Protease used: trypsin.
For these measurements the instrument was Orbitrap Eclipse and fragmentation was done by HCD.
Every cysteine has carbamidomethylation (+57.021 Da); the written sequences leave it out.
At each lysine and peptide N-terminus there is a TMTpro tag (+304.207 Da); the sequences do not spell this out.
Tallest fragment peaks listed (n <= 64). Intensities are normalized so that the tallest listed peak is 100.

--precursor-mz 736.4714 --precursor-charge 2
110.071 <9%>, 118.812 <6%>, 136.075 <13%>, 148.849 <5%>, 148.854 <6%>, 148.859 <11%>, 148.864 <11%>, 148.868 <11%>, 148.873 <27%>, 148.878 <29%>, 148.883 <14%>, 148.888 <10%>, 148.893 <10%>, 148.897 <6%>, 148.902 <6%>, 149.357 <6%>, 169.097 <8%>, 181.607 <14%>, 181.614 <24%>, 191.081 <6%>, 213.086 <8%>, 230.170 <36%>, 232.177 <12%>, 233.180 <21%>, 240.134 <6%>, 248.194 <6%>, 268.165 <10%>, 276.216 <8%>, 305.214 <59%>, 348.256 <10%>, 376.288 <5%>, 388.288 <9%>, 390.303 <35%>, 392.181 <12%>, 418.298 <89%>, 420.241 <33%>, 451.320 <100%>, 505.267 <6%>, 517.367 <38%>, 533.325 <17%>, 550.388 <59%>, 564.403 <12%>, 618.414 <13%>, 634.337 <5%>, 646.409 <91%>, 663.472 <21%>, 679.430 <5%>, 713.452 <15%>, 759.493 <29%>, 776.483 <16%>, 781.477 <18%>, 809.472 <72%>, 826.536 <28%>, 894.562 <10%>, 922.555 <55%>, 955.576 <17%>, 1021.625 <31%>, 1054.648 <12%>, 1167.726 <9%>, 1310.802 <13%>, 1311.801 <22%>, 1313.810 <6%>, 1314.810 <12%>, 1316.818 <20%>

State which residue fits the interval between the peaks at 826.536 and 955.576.
Gap: 129.040 | Match: glutamate (E) | Residue mass: 129.043

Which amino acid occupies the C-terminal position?
The residue is lysine (K).

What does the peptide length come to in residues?
Its length is 7 residues.

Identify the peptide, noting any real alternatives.
LVEYIVK - very strong

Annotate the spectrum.
136.075 = imm. Y, 305.214 = whole tag, 390.303 = a1, 392.181 = internal VEY, 418.298 = b1, 451.320 = y1, 505.267 = internal VEYI, 517.367 = b2, 550.388 = y2, 618.414 = a3, 646.409 = b3, 663.472 = y3, 781.477 = a4, 809.472 = b4, 826.536 = y4, 894.562 = a5, 922.555 = b5, 955.576 = y5, 1021.625 = b6, 1054.648 = y6

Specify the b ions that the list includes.
b1, b2, b3, b4, b5 and b6.

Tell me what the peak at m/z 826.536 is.
For m/z 826.536, the assignment is y4: the last 4 residues (YIVK), charge 1+.